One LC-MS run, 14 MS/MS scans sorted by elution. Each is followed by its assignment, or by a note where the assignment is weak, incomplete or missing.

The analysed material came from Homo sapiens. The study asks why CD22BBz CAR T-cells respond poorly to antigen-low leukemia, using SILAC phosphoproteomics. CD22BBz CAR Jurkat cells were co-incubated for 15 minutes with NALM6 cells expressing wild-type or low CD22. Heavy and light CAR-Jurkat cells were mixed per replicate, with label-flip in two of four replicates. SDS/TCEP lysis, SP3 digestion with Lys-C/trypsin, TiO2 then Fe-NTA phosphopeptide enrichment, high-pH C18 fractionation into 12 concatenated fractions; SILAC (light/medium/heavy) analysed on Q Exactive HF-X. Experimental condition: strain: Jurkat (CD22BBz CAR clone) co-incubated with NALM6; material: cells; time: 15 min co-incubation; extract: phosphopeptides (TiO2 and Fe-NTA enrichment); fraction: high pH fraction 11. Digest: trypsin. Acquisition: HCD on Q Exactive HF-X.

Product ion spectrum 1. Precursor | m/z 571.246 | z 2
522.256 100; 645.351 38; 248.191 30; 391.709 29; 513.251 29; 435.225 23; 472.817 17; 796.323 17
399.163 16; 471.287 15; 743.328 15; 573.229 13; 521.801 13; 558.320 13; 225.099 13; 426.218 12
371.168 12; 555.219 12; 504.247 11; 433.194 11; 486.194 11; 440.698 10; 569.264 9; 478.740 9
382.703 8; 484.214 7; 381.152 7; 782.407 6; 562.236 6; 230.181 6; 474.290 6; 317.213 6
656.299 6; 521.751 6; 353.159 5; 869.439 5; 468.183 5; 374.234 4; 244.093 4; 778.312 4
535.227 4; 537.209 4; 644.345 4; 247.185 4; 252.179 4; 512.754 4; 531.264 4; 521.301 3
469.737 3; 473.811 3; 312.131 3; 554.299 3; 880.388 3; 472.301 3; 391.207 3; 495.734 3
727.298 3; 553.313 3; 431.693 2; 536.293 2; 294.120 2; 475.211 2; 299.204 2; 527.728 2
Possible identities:
- SSSHSSPGS(ph)PK(+4)	99%
Protein's organism: Homo sapiens
Fragment assignments: 225.099 (internal SH), 230.181 (y2-H2O), 244.093 (b3-H2O), 248.191 (y2), 294.120 (internal SSH-H2O), 312.131 (internal SSH), 317.213 (y3-H3PO4), 371.168 (a4), 374.234 (y4-H3PO4), 381.152 (b4-H2O), 391.709 (y8-H3PO4^2), 399.163 (b4), 431.693 (y8-H2O^2), 435.225 (y9-H3PO4^2), 440.698 (y8^2), 468.183 (b5-H2O), 471.287 (y5-H3PO4), 475.211 (y9-H2O^2), 478.740 (y10-H3PO4^2), 484.214 (y9^2), 486.194 (b5), 522.256 (precursor-H3PO4^2), 527.728 (y10^2), 555.219 (b6-H2O), 558.320 (y6-H3PO4), 562.236 (precursor-H2O^2), 569.264 (y5), 573.229 (b6), 645.351 (y7-H3PO4), 656.299 (y6), 727.298 (b8), 743.328 (y7), 782.407 (y8-H3PO4), 796.323 (b9-H3PO4), 869.439 (y9-H3PO4), 880.388 (y8)

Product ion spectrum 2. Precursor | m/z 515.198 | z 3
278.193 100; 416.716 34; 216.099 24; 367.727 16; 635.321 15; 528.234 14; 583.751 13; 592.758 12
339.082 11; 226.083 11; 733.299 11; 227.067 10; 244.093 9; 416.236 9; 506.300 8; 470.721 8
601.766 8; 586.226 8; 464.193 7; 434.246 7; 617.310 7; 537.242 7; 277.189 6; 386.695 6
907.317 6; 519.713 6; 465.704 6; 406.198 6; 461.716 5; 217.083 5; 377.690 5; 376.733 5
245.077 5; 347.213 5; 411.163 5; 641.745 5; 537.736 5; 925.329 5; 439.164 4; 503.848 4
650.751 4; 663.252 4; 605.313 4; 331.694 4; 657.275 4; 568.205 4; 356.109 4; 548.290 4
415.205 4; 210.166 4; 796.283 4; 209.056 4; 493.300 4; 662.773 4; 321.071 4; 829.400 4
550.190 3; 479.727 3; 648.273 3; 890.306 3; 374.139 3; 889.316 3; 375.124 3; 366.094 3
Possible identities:
- NEEDEGHSNSS(ph)PR(+6)	95%
Protein's organism: Homo sapiens
Fragment assignments: 216.099 (a2), 217.083 (internal ED-CO), 226.083 (b2-H2O), 227.067 (b2-NH3), 244.093 (b2), 245.077 (internal ED), 278.193 (y2), 347.213 (y3-H3PO4), 356.109 (b3-NH3), 386.695 (y7-H3PO4^2), 411.163 (internal EGHS), 415.205 (y8-H3PO4^2), 434.246 (y4-H3PO4), 464.193 (y8^2), 479.727 (y9-H3PO4^2), 519.713 (y9-H2O^2), 537.242 (y10-H3PO4^2), 548.290 (y5-H3PO4), 586.226 (y10^2), 601.766 (y11-H3PO4^2), 635.321 (y6-H3PO4), 641.745 (y11-H2O^2), 650.751 (y11^2), 733.299 (y6), 829.400 (y8-H3PO4)

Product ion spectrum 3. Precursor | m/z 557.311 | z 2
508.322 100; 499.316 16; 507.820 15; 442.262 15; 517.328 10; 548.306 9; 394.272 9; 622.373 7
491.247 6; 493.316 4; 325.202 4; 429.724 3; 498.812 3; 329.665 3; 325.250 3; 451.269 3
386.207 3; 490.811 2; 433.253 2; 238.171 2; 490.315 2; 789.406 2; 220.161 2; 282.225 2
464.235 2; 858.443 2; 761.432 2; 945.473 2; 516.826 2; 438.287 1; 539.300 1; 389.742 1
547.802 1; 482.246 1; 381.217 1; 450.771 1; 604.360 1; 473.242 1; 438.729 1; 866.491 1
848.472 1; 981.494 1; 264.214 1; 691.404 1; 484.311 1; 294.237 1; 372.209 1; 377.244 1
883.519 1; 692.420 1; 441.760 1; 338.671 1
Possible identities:
- R(+6)R(+6)S(ph)PSLSSK(+4)	99%
Protein's organism: Homo sapiens
Fragment assignments: 220.161 (y2-H2O), 238.171 (y2), 325.202 (y3), 325.250 (b2), 329.665 (b5-H2O^2), 338.671 (b5^2), 386.207 (b6-H2O^2), 389.742 (b7-H3PO4^2), 394.272 (b3-H3PO4), 429.724 (b7-H2O^2), 433.253 (b8-H3PO4^2), 438.287 (y4), 438.729 (b7^2), 473.242 (b8-H2O^2), 482.246 (b8^2), 508.322 (precursor-H3PO4^2), 548.306 (precursor-H2O^2), 604.360 (y6-H2O), 622.373 (y6), 858.443 (b7-H2O), 945.473 (b8-H2O)

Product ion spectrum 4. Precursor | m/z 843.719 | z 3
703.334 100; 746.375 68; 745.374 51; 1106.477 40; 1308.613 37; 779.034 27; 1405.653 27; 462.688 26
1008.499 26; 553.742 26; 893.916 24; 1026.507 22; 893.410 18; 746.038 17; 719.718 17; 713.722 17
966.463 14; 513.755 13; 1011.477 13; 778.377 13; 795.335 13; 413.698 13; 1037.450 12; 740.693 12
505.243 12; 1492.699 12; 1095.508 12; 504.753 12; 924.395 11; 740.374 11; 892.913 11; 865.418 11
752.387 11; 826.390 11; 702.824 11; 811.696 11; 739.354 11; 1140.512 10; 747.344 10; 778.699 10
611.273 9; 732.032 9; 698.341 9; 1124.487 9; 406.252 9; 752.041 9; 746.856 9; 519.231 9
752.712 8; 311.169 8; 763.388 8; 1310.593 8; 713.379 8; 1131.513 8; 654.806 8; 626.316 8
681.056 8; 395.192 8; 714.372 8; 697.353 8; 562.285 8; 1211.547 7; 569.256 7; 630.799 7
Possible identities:
- R(+6)EQS(ph)HAEISPPAESGQAVEEC(cam)K(+4)	99%
Protein's organism: Homo sapiens
Fragment assignments: 311.169 (y2), 395.192 (internal PPAE), 413.698 (b7-H3PO4^2), 462.688 (b7^2), 513.755 (b9-H3PO4^2), 519.231 (b8^2), 553.742 (b9-H2O^2), 562.285 (b10-H3PO4^2), 569.256 (y4), 611.273 (b10^2), 626.316 (b5-H3PO4), 654.806 (y12^2), 697.353 (b6-H3PO4), 703.334 (y13^2), 739.354 (y6), 746.856 (y14^2), 795.335 (b6), 826.390 (b7-H3PO4), 1011.477 (y9), 1026.507 (b9-H3PO4), 1037.450 (b8), 1106.477 (b9-H2O), 1124.487 (b9), 1140.512 (y10), 1211.547 (y11), 1308.613 (y12), 1405.653 (y13), 1492.699 (y14)

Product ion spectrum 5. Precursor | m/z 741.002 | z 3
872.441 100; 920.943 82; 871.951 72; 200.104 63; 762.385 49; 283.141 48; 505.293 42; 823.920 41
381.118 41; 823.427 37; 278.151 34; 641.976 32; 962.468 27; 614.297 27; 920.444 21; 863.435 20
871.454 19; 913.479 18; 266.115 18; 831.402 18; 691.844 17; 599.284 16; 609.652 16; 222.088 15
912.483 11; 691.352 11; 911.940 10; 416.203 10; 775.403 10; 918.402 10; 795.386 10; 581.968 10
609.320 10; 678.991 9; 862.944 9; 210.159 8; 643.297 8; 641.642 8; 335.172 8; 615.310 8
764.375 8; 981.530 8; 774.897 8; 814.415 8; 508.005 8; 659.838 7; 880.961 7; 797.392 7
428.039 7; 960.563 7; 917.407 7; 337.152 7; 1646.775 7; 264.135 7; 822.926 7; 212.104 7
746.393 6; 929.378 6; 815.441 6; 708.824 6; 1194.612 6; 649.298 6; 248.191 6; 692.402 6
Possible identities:
- AQT(ph)PPGPSLSGSK(+4)S(ph)PC(cam)PQEK(+4)	85%
Protein's organism: Homo sapiens
Fragment assignments: 200.104 (b2), 283.141 (b3-H3PO4), 381.118 (b3), 416.203 (y7-H3PO4^2), 505.293 (y4), 614.297 (y17^3), 746.393 (y14-H3PO4^2), 762.385 (y6), 774.897 (y15-H3PO4^2), 775.403 (y15-H3PO4^2 M+1), 795.386 (y14^2), 823.427 (y16-H3PO4^2), 831.402 (y7-H3PO4), 871.951 (y17-H3PO4^2), 911.940 (y17-H2O^2), 920.943 (y17^2), 929.378 (y7), 962.468 (y18-H3PO4^2), 1194.612 (y11-H3PO4), 1646.775 (y15)

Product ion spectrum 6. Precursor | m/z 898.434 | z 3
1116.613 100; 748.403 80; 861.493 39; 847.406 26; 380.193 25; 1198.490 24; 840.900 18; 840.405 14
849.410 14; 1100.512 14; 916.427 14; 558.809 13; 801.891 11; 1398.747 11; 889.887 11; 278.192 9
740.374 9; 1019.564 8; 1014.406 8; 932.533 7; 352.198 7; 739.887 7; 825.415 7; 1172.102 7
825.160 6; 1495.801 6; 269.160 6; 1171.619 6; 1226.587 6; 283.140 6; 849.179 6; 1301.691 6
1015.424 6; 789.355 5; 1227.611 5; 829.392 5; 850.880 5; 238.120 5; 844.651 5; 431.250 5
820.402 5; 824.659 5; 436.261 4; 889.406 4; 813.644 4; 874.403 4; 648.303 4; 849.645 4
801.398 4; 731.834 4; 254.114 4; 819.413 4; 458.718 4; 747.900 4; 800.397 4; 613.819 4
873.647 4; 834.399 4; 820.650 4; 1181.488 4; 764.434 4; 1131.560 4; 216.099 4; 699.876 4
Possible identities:
- S(ph)PSPPTQHTGQPPGQPSAPSQLSAPR(+6)	60%
- SPS(ph)PPTQHTGQPPGQPSAPSQLSAPR(+6)	25%
These differ only in where the modification sits.
Protein's organism: Homo sapiens
Fragment assignments (top candidate): 216.099 (internal SQ), 254.114 (b3-H3PO4), 278.192 (y2), 283.140 (internal GQP), 380.193 (internal GQPP), 431.250 (y8^2), 436.261 (y4), 558.809 (y11^2), 699.876 (y14^2), 739.887 (y15-NH3^2), 748.403 (y15^2), 764.434 (y7), 861.493 (y8), 932.533 (y9), 1019.564 (y10), 1100.512 (b11-H3PO4), 1116.613 (y11), 1171.619 (y23^2), 1198.490 (b11), 1301.691 (y13), 1398.747 (y14), 1495.801 (y15)

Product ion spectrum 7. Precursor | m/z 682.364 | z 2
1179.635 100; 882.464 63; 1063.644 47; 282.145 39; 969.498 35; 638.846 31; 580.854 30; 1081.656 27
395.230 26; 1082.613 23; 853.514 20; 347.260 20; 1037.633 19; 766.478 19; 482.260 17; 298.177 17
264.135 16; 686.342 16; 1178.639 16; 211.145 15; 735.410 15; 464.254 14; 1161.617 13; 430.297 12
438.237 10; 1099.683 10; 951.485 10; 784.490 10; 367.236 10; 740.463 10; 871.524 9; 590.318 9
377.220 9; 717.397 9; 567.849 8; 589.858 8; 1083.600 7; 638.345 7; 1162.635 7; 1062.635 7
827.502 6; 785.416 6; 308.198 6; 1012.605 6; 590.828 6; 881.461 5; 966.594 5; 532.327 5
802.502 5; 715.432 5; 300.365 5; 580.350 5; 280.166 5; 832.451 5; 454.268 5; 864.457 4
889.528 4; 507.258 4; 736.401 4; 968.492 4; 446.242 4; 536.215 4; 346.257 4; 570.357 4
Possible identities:
- SPPLSPVGTT(ph)PVK(+4)	95%
Protein's organism: Homo sapiens
Fragment assignments: 211.145 (internal PL), 264.135 (b3-H2O), 280.166 (internal PLS-H2O), 282.145 (b3), 298.177 (internal PLS), 308.198 (internal PPL), 347.260 (y3), 367.236 (a4), 377.220 (b4-H2O), 395.230 (b4), 430.297 (y4-H3PO4), 454.268 (a5), 464.254 (b5-H2O), 482.260 (b5), 536.215 (internal PVGTT(ph)), 589.858 (y12-H3PO4^2), 590.318 (y11^2), 638.846 (y12^2), 686.342 (y6), 717.397 (b8-H2O), 735.410 (b8), 784.490 (y8-H3PO4), 785.416 (y7), 864.457 (y8-H2O), 871.524 (y9-H3PO4), 882.464 (y8), 951.485 (y9-H2O), 969.498 (y9), 1081.656 (y11-H3PO4), 1161.617 (y11-H2O), 1179.635 (y11)

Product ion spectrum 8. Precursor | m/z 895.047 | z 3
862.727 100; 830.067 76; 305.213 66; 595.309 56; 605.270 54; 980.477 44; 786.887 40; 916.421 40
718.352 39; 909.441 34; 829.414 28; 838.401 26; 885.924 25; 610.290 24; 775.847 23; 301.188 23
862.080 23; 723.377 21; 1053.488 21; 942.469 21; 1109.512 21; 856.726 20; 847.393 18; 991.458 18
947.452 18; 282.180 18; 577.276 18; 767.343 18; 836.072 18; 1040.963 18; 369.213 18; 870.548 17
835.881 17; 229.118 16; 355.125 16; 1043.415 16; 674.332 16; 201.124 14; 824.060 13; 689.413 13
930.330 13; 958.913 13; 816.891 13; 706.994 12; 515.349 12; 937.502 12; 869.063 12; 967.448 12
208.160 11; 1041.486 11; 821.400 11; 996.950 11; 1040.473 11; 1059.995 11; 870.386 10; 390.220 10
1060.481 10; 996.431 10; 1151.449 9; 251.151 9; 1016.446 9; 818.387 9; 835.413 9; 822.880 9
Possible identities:
- R(+6)SAS(ph)PDDDLGSSNWEAADLGNEER(+6)	75%
- R(+6)S(ph)ASPDDDLGSSNWEAADLGNEER(+6)	15%
These differ only in where the modification sits.
Protein's organism: Homo sapiens
Fragment assignments (top candidate): 390.220 (b4-H3PO4), 610.290 (y5), 723.377 (y6), 838.401 (y7), 909.441 (y8), 930.330 (b8), 980.477 (y9), 1043.415 (b9), 1109.512 (y10)

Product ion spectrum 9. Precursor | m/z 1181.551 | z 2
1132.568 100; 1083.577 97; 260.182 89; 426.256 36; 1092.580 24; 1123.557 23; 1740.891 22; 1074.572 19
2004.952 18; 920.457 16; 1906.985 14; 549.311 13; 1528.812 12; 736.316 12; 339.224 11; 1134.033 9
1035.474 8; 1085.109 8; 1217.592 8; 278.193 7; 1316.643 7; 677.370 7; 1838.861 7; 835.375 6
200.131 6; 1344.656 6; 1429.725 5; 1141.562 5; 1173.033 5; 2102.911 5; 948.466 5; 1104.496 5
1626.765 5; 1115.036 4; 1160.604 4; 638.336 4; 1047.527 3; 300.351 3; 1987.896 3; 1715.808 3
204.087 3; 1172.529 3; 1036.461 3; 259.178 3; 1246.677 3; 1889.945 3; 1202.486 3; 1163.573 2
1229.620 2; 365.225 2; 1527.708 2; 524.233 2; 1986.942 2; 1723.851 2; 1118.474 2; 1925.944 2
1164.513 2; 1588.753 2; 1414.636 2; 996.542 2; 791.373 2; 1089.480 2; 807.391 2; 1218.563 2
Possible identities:
- R(+6)PPS(ph)PDVIVLS(ph)DNEQPSSPR(+6)	95%
Protein's organism: Homo sapiens
Fragment assignments: 260.182 (b2), 278.193 (y2), 339.224 (b3-H2O), 365.225 (y3), 426.256 (b4-H3PO4), 524.233 (b4), 549.311 (y5), 638.336 (b6-H3PO4), 677.370 (y6), 736.316 (b6), 807.391 (a7), 835.375 (b7), 920.457 (y8), 948.466 (b8), 1035.474 (y9), 1047.527 (b9), 1104.496 (y10-H3PO4), 1132.568 (precursor-H3PO4^2), 1160.604 (b10), 1172.529 (precursor-H2O^2), 1173.033 (precursor-NH3^2), 1202.486 (y10), 1217.592 (y11-H3PO4), 1229.620 (b11-H3PO4), 1316.643 (y12-H3PO4), 1344.656 (b12-H3PO4), 1414.636 (y12), 1429.725 (y13-H3PO4), 1527.708 (y13), 1528.812 (y14-H3PO4), 1626.765 (y14), 1715.808 (b15-H3PO4), 1740.891 (y16-H3PO4), 1838.861 (y16), 1986.942 (b18-H3PO4), 2004.952 (y18-H3PO4), 2102.911 (y18)

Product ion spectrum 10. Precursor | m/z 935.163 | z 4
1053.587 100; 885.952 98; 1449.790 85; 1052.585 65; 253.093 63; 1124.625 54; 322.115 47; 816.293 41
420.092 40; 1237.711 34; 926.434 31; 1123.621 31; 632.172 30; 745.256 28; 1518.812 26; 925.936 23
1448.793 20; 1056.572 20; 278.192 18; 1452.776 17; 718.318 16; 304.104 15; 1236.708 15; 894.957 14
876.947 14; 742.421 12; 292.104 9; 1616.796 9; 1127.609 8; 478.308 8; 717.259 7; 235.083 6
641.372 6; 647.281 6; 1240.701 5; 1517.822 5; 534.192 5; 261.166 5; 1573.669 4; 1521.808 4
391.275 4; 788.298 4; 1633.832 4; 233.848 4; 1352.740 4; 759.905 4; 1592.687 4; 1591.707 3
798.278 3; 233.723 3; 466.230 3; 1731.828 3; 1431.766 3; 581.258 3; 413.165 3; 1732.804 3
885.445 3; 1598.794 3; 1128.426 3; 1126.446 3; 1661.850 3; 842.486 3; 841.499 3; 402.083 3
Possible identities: no reliable match

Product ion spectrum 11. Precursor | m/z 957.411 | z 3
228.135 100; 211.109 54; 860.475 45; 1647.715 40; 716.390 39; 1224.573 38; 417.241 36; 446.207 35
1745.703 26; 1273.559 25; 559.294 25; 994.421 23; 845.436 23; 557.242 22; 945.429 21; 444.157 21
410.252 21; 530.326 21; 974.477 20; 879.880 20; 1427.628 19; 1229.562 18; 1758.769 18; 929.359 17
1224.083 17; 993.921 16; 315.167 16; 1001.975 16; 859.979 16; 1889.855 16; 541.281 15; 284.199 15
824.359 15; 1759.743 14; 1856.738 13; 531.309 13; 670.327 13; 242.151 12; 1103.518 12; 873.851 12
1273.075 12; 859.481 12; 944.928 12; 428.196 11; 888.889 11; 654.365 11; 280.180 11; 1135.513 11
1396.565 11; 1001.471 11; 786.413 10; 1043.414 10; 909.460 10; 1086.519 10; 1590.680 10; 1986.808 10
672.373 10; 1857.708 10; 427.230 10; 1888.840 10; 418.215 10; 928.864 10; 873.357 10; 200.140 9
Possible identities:
- VQSGMGLILQGYES(ph)GS(ph)EEEGEIHEK(+4)	90%
- VQSGMGLILQGY(ph)ESGS(ph)EEEGEIHEK(+4)	5%
These differ only in where the modification sits.
Protein's organism: Homo sapiens
Fragment assignments (top candidate): 200.140 (a2), 211.109 (b2-NH3), 228.135 (b2), 280.180 (y2), 284.199 (internal GLI), 315.167 (b3), 417.241 (y3), 530.326 (y4), 716.390 (y6), 786.413 (b8), 845.436 (y7), 873.357 (y15-H3PO4^2), 873.851 (y15-H3PO4^2 M+1), 974.477 (y8), 993.921 (y17-H3PO4^2), 994.421 (y17-H3PO4^2 M+1), 1103.518 (y9), 1135.513 (y20-H3PO4^2), 1229.562 (y11-H3PO4), 1273.075 (y23-H3PO4^2), 1396.565 (y12-H3PO4), 1745.703 (y15-H3PO4)

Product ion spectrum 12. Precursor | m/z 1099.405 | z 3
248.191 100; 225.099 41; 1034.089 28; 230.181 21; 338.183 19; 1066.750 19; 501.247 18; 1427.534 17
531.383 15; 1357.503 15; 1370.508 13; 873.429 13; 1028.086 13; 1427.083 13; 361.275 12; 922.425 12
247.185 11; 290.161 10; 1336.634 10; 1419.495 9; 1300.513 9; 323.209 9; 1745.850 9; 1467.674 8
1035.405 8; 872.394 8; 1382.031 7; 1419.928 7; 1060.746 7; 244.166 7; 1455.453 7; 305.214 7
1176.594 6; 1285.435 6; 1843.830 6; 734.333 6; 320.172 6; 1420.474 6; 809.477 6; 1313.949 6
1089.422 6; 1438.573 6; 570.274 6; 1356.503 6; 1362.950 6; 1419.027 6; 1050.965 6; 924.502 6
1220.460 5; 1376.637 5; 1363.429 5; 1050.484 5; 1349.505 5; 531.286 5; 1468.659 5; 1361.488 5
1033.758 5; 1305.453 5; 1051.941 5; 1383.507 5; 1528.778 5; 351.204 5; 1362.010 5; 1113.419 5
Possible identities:
- HSIYS(ph)S(ph)DEDDEDFEMC(cam)DHDYDGLLPK(+4)	99%
Protein's organism: Homo sapiens
Fragment assignments: 225.099 (b2), 230.181 (y2-H2O), 248.191 (y2), 320.172 (b3-H2O), 338.183 (b3), 361.275 (y3), 501.247 (b4), 531.286 (y9^2), 531.383 (y5), 570.274 (b5-H3PO4), 734.333 (y12^2), 809.477 (y7), 872.394 (y14^2), 924.502 (y8), 1051.941 (y17^2), 1066.750 (precursor-H3PO4^3), 1176.594 (y10), 1336.634 (y11), 1349.505 (y22-H3PO4^2), 1362.950 (b22-H3PO4^2), 1419.495 (b23-H3PO4^2), 1455.453 (b12-H3PO4), 1467.674 (y12)

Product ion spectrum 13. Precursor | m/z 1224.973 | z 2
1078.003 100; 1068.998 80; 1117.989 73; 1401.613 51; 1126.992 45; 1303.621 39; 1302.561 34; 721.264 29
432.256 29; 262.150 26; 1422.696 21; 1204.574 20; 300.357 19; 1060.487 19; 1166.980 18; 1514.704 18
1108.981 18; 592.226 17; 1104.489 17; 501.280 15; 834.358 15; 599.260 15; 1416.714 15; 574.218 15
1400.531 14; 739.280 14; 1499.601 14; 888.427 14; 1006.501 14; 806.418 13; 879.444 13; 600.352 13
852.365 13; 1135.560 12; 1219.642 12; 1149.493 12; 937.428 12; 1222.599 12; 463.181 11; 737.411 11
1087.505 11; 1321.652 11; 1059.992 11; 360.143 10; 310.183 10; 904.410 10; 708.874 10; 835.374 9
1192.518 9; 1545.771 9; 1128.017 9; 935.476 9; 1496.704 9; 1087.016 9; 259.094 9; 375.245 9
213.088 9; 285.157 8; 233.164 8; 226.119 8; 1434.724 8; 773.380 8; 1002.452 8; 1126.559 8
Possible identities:
- ESYTEEIVS(ph)EAES(ph)HVS(ph)GISR	95%
Protein's organism: Homo sapiens
Fragment assignments: 262.150 (y2), 360.143 (internal TEE), 432.256 (y4), 463.181 (b4-H2O), 501.280 (y5-H3PO4), 592.226 (b5-H2O), 599.260 (y5), 600.352 (y6-H3PO4), 721.264 (b6-H2O), 737.411 (y7-H3PO4), 739.280 (b6), 834.358 (b7-H2O), 835.374 (y7), 852.365 (b7), 904.410 (y8-H3PO4), 1104.489 (y10-H3PO4), 1149.493 (b10-H3PO4), 1400.531 (y12-H3PO4), 1499.601 (y13-H3PO4)

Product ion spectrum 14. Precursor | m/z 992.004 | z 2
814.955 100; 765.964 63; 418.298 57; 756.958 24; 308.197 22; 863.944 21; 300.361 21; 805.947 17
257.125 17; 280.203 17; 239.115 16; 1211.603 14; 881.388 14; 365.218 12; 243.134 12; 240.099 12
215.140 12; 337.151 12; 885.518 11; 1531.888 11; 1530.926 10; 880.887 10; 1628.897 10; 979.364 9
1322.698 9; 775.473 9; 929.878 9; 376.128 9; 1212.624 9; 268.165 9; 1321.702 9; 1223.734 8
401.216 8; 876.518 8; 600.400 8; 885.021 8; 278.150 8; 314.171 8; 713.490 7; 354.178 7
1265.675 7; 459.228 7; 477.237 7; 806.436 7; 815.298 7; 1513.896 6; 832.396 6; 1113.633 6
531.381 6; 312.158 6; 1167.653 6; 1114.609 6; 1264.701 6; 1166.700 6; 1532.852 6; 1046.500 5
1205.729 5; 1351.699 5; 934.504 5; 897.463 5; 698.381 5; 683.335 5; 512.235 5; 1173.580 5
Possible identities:
- QQPPLGPS(ph)SSLLS(ph)LPGLK(+4)	40%
- QQPPLGPSS(ph)SLLS(ph)LPGLK(+4)	30%
- QQPPLGPSSS(ph)LLS(ph)LPGLK(+4)	30%
These differ only in where the modification sits.
Protein's organism: Homo sapiens
Fragment assignments (top candidate): 239.115 (b2-H2O), 240.099 (b2-NH3), 257.125 (b2), 268.165 (internal PLG), 308.197 (internal PPL), 337.151 (b3-NH3), 354.178 (b3), 365.218 (internal PPLG), 418.298 (y4), 531.381 (y5), 600.400 (y6-H3PO4), 698.381 (y6), 713.490 (y7-H3PO4), 814.955 (y16-H3PO4^2), 863.944 (y16^2), 1321.702 (y13-H3PO4), 1322.698 (y13-H3PO4 M+1), 1628.897 (y16-H3PO4)